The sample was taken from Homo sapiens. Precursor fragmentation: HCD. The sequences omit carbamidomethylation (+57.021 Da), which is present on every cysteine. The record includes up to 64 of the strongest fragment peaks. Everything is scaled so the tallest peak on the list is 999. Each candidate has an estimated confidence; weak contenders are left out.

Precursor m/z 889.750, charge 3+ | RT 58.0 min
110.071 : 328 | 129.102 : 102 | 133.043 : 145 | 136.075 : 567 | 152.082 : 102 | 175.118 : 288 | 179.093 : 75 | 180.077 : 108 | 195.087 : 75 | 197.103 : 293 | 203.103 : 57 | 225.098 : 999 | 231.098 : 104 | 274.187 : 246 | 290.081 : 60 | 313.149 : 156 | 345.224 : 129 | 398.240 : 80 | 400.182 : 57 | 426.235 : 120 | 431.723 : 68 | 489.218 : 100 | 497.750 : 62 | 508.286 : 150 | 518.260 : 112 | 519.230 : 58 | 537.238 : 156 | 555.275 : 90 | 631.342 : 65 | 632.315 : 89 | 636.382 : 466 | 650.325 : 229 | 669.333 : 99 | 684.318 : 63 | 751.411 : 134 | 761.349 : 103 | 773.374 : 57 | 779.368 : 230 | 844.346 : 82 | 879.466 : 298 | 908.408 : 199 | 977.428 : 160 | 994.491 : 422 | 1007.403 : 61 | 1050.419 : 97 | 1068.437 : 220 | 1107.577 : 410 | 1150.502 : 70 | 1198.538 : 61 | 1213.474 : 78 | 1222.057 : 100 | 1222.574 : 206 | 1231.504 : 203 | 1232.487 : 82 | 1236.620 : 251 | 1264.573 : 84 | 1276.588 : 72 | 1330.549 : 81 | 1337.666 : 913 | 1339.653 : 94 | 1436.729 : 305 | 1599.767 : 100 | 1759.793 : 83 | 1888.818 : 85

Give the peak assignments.
- 110.071: imm H
- 133.043: imm C(cam)
- 136.075: imm Y
- 175.118: y1
- 197.103: a2
- 203.103: TE-CO internal
- 225.098: b2
- 231.098: TE internal
- 274.187: y2
- 290.081: EC internal
- 313.149: PSGA internal
- 345.224: y3
- 426.235: PSGAL internal
- 431.723: y7-NH3²⁺
- 497.750: y8²⁺
- 508.286: y4
- 519.230: b6-H2O
- 537.238: b6
- 555.275: PSGALE internal
- 632.315: b7-H2O
- 636.382: y5
- 650.325: b7
- 669.333: y11²⁺
- 751.411: y6
- 761.349: b8-H2O
- 779.368: b8
- 879.466: y7
- 908.408: b9
- 994.491: y8
- 1050.419: b10-H2O
- 1068.437: b10
- 1107.577: y9
- 1231.504: b11
- 1236.620: y10
- 1337.666: y11
- 1436.729: y12

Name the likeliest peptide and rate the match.
HSPSGALEECYVTEIDQDKYAVR
Probability: 99%

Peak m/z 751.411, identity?
m/z 751.411, ion y6, the last 6 residues (DKYAVR), charge 1+.

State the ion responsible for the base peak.
What appears at m/z 225.098 is b2, namely the first 2 residues (HS), charge 1+.